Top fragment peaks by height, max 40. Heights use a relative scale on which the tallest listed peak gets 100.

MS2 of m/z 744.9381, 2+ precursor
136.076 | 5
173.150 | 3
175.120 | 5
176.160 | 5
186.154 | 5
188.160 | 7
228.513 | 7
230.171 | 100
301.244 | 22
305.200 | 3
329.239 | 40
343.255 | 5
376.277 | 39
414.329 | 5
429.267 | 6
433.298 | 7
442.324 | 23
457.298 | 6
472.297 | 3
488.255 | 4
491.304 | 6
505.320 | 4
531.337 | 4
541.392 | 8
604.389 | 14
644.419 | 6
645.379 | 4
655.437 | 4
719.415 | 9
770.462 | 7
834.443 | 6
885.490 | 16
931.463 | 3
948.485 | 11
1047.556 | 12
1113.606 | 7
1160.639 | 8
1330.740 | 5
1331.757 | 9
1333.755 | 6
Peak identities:
mz,ion
230.171,intact tag
301.244,a1
329.239,b1
376.277,y1
414.329,a2
442.324,b2
491.304,y2
541.392,b3
604.389,y3
655.437,b4
719.415,y4
770.462,b5
834.443,y5
885.490,b6
931.463,y6-NH3
948.485,y6
1047.556,y7
1113.606,b8
1160.639,y8
Interpretation: [TMT6plex]-VIVNDDLDK[TMT6plex]
Probability: 0.99
Elemental formula: C60[13C]8H115N13[15N]2O21; Theoretical neutral mass: 1487.8601 Da; Explained intensity: 76%; Bond coverage: 8 of 8; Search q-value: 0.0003; Order not fixed by the main ion series: none

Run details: Sampled organism(s): Saccharomyces cerevisiae. The sample: strain: BY4743 (diploid); material: isolated nuclei. Proteolytic enzyme: trypsin. Measured on Q Exactive.